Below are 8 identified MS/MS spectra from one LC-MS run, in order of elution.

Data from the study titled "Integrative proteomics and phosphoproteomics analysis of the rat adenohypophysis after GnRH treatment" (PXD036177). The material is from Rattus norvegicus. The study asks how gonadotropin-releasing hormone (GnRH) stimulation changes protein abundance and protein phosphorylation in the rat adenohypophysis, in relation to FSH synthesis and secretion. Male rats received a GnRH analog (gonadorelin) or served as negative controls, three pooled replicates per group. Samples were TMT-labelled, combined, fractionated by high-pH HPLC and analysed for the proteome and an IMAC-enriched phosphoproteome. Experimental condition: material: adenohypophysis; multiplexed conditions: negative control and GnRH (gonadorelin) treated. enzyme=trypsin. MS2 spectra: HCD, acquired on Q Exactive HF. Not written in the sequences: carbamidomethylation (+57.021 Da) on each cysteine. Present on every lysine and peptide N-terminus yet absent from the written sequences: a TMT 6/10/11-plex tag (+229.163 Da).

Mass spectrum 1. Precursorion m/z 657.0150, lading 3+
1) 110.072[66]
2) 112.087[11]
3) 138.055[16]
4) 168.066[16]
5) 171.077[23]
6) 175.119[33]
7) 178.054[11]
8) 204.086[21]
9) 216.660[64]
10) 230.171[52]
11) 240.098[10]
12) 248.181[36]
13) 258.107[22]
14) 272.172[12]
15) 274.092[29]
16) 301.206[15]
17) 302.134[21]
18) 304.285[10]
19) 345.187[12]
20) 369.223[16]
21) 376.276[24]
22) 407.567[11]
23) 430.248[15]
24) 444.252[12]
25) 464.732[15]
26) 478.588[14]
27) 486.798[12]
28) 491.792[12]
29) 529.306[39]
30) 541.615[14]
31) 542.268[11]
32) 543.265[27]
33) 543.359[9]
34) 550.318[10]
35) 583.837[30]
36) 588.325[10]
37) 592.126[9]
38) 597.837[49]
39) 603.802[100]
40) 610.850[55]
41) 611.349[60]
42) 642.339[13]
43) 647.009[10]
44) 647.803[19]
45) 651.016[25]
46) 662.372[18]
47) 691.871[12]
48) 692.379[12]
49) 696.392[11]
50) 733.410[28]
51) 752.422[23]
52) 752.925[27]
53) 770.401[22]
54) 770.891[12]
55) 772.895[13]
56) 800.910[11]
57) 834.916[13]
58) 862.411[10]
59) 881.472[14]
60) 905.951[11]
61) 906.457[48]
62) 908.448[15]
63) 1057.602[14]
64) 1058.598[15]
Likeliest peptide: AEGPSSTSSSVAGPRPPR
Conf.: 0.90
Precursor mass error: +0.2 ppm
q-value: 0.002
Precursor neutral mass: 1968.023 Da
Ions assigned: 230.171 (cleaved tag), 175.119 (y1), 733.410 (y7-NH3), 651.016 (p-H2O^3), 770.401 (y16^2), 662.372 (y6-NH3), 369.223 (y3), 430.248 (b2), 301.206 (b1), 834.916 (y17^2), 272.172 (y2), 800.910 (b15^2), 112.087 (Imm-R-NH3)

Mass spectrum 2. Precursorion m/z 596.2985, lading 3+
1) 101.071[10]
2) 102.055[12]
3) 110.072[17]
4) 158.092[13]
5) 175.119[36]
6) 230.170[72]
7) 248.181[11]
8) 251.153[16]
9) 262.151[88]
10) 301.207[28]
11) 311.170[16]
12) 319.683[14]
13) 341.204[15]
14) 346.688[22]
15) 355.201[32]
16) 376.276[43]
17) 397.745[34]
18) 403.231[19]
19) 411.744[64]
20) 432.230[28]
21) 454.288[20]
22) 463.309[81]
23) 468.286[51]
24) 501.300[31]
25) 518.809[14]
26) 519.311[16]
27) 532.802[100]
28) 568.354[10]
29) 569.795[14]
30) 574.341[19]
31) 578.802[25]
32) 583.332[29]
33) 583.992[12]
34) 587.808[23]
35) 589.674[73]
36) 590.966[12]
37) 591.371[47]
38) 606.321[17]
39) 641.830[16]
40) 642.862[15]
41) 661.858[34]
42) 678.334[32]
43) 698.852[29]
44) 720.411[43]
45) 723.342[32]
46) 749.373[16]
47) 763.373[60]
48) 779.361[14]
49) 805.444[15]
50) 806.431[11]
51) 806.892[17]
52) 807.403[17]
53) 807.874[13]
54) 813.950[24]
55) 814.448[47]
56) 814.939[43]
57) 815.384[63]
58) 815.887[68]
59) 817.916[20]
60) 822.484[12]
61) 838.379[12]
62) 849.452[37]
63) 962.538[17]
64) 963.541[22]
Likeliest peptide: SDCKDFANESR
Conf.: 0.99
Precursor mass error: +0.9 ppm
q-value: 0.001
Precursor neutral mass: 1785.874 Da
Ions assigned: 262.151 (y2), 230.170 (cleaved tag), 763.373 (b9^2), 175.119 (y1), 678.334 (y9^2), 723.342 (y6), 698.852 (b8^2), 432.230 (b2), 806.892 (b10^2), 641.830 (b7^2), 158.092 (y1-NH3), 102.055 (Imm-E)
Apparently also in the isolation window: RDHALLEEQSK, 3+, precursor 595.34. Ions: 376.276 (y1), 463.309 (y2), 501.300 (b2), 591.371 (y3), 720.411 (y4), 822.484 (b5), 849.452 (y5), 962.538 (y6)

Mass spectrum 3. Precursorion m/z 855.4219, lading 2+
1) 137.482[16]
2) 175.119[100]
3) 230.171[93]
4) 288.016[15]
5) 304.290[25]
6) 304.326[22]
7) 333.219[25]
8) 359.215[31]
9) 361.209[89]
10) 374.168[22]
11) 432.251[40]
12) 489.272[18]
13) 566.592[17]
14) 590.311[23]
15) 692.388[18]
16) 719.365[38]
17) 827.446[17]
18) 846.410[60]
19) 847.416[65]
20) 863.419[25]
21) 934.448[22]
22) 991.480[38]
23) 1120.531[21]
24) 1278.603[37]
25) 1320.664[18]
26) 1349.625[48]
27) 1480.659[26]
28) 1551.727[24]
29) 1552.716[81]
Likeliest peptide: MAGTEQSLNSASER
Conf.: 0.99
Precursor mass error: +2.3 ppm
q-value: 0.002
Precursor neutral mass: 1708.829 Da
Ions assigned: 175.119 (y1), 230.171 (cleaved tag), 361.209 (b1), 847.416 (b6), 846.410 (p-H2O^2), 1349.625 (y13), 432.251 (b2), 719.365 (b5), 991.480 (y9), 1278.603 (y12), 333.219 (a1), 863.419 (y8), 590.311 (b4), 934.448 (b7), 374.168 (y3-NH3), 1120.531 (y10), 489.272 (b3)

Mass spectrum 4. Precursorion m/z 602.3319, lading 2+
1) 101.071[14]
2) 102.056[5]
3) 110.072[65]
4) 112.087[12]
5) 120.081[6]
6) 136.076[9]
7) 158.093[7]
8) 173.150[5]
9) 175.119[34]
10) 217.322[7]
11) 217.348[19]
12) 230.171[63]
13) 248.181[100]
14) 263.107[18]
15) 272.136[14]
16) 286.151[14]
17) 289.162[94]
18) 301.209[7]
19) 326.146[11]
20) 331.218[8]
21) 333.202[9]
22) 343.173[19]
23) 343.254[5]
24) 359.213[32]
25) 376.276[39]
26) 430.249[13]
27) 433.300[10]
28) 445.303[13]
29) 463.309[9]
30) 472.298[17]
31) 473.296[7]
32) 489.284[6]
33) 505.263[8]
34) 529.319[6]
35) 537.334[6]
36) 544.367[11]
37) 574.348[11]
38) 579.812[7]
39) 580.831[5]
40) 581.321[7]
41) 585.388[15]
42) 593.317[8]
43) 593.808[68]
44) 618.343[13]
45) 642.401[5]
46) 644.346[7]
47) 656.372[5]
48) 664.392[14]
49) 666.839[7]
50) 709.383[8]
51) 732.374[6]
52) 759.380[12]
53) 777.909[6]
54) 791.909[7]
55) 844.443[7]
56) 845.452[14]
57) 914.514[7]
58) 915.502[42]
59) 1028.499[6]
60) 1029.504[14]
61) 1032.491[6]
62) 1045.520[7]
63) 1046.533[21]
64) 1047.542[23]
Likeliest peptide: ELLGTGDNR
Conf.: 0.99
Precursor mass error: +2.9 ppm
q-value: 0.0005
Precursor neutral mass: 1202.649 Da
Ions assigned: 289.162 (y2), 230.171 (cleaved tag), 915.502 (b7), 175.119 (y1), 359.213 (b1), 472.298 (b2), 585.388 (b3), 845.452 (y8), 272.136 (y2-NH3), 112.087 (Imm-R-NH3), 331.218 (a1), 158.093 (y1-NH3), 732.374 (y7), 102.056 (Imm-E), 642.401 (b4)

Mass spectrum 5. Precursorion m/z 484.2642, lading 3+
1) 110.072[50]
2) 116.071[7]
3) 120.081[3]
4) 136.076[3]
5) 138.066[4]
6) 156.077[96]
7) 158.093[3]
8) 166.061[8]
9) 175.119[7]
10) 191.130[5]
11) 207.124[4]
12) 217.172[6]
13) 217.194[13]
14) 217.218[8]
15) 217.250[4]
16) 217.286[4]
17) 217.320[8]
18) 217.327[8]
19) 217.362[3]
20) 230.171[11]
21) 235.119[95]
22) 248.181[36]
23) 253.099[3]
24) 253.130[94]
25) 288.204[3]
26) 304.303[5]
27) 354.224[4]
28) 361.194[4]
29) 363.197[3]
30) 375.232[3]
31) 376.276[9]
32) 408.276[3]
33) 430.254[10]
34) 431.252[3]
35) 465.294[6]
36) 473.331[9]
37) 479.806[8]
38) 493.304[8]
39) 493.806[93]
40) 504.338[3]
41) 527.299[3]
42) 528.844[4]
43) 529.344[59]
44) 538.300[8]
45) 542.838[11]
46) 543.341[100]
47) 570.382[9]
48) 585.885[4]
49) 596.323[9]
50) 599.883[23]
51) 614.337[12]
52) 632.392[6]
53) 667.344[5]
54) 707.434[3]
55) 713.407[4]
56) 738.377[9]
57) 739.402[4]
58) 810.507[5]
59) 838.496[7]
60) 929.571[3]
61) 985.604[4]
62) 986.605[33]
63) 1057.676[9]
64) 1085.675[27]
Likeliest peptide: AEPSVAEYTVR
Conf.: 0.90
Precursor mass error: +2.8 ppm
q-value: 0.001
Precursor neutral mass: 1449.771 Da
Ions assigned: 614.337 (b4), 230.171 (cleaved tag), 430.254 (b2), 738.377 (y6), 596.323 (b4-H2O), 538.300 (y4), 175.119 (y1), 667.344 (y5), 713.407 (b5), 158.093 (y1-NH3), 136.076 (Imm-Y), 375.232 (y3), 527.299 (b3)

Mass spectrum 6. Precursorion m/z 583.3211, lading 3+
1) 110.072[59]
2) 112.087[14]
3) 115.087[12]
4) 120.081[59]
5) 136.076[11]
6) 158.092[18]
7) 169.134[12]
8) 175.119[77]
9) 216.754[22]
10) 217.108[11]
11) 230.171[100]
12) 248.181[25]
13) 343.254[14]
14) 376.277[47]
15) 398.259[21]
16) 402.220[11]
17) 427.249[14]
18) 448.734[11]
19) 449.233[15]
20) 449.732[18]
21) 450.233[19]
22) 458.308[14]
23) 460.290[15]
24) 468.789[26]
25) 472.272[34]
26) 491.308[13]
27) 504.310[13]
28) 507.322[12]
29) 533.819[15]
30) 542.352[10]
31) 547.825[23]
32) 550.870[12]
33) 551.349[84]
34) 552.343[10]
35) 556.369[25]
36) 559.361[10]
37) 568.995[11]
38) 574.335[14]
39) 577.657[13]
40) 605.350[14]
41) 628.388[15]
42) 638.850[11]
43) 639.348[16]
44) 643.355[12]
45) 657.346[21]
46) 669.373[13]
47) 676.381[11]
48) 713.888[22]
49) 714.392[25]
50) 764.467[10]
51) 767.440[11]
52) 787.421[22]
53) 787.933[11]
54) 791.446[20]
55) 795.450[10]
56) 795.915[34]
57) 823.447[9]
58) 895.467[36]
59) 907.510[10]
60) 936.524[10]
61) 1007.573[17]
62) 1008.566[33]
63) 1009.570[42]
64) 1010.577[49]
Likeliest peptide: NQPQRPESFLFR
Conf.: 0.99
Precursor mass error: +2.6 ppm
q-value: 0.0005
Precursor neutral mass: 1746.941 Da
Ions assigned: 230.171 (cleaved tag), 175.119 (y1), 120.081 (Imm-F), 895.467 (y7), 472.272 (b2), 714.392 (b10^2 M+1), 713.888 (b10^2), 787.421 (b11^2), 657.346 (b9^2), 158.092 (y1-NH3), 639.348 (y10^2 M+1), 112.087 (Imm-R-NH3), 427.249 (b5^2), 669.373 (y5), 638.850 (y10^2)

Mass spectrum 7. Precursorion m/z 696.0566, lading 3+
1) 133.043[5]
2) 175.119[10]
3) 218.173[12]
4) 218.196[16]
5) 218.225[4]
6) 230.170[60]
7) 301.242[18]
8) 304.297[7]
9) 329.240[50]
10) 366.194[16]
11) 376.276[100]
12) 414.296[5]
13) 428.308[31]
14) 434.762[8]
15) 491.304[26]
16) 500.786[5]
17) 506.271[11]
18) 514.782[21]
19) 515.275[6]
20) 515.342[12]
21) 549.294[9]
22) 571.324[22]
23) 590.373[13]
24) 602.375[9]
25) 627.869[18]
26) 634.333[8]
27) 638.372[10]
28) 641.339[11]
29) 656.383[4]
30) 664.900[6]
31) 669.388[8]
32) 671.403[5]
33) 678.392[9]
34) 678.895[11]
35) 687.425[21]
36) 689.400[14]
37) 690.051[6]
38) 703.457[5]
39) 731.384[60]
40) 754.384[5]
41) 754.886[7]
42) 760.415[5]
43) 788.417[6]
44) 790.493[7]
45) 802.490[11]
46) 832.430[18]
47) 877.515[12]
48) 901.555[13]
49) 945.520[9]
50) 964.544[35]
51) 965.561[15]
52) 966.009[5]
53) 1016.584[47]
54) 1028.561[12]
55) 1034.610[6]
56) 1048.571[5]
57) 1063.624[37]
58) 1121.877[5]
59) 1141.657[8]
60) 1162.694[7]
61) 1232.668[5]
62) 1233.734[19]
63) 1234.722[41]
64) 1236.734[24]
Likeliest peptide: RPVTSEELLTPGAPYAR
Conf.: 0.90
Precursor mass error: +2.8 ppm
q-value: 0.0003
Precursor neutral mass: 2085.148 Da
Ions assigned: 230.170 (cleaved tag), 731.384 (y7), 1236.734 (b9-H2O), 571.324 (b8^2), 514.782 (b7^2), 832.430 (y8), 627.869 (b9^2), 366.194 (y7^2), 1028.561 (b7), 678.895 (b10^2 M+1), 506.271 (y4), 175.119 (y1), 945.520 (y9), 678.392 (b10^2), 669.388 (b10-H2O^2), 634.333 (y6), 1141.657 (b8), 690.051 (p-H2O^3)
Apparently also in the isolation window: VVSSSIVDK, 2+, precursor 696.43. Ions: 376.276 (y1), 428.308 (b2), 491.304 (y2), 515.342 (b3), 590.373 (y3), 602.375 (b4), 689.400 (b5), 703.457 (y4), 790.493 (y5), 802.490 (b6), 901.555 (b7), 1016.584 (b8), 1063.624 (y8)

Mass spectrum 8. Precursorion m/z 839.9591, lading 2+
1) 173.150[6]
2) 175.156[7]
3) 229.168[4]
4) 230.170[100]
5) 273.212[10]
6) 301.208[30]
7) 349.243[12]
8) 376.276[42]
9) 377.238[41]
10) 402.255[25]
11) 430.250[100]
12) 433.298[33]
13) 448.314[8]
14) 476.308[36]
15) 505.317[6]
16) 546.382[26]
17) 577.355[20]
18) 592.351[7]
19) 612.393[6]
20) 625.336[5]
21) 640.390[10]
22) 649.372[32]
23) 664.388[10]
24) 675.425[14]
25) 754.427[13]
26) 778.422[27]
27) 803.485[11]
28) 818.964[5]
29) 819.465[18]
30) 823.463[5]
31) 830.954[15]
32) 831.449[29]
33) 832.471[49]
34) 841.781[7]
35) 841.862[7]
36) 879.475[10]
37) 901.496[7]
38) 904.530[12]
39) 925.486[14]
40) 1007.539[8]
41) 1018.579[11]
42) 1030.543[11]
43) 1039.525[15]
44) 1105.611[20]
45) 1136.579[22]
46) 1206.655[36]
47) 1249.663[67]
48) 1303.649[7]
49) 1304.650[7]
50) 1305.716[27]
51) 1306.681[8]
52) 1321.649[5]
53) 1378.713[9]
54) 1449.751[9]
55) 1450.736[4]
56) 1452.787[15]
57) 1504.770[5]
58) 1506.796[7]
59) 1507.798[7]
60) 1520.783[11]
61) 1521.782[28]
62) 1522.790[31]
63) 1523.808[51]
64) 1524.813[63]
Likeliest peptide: AEPLNFEGSEK
Conf.: 0.99
Precursor mass error: +3.4 ppm
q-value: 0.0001
Precursor neutral mass: 1677.904 Da
Ions assigned: 430.250 (b2), 230.170 (cleaved tag), 1249.663 (y9), 376.276 (y1), 649.372 (y4), 301.208 (b1), 831.449 (p-NH3^2), 778.422 (y5), 402.255 (a2), 830.954 (p-H2O^2), 1039.525 (y7), 925.486 (y6), 754.427 (b5), 1030.543 (b7), 273.212 (a1), 640.390 (b4), 1378.713 (y10), 592.351 (y3), 901.496 (b6), 1304.650 (b10 M+1), 1303.649 (b10), 505.317 (y2), 612.393 (a4), 625.336 (y9^2)